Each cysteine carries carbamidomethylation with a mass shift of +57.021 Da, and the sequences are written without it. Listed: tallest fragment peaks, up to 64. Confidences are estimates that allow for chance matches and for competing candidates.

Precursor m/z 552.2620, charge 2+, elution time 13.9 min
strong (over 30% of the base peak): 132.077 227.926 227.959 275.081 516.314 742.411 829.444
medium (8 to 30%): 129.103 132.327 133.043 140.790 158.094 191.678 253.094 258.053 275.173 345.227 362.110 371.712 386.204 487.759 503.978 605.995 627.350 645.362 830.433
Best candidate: NCSPELQQK [99%]
Modifications: only the fixed ones; Formula: C44H74N14O17S; Calculated monoisotopic mass: 1102.5077 Da; Intensity explained: 59%; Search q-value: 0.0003; Neutral mass: 1102.509 Da; Order not shown by the fragments: N1-C2, L6-Q7, Q8-K9
Peak assignments: y1-18 (129.103); imm C(cam) (133.043); b2-17 (258.053); b2 (275.081); y2 (275.173); b3 (362.110); y6^2 (371.712); y3-17 (386.204); y4 (516.314); y5-18 (627.350); y5 (645.362); y6 (742.411); y7 (829.444)

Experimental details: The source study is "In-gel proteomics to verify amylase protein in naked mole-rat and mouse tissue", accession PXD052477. Species listed for the study: Mus musculus and Heterocephalus glaber. Conditions of this sample: extract: in-gel tryptic digest. Proteins were proteolysed with trypsin. The instrument was Orbitrap Exploris 480, and the fragmentation method was HCD.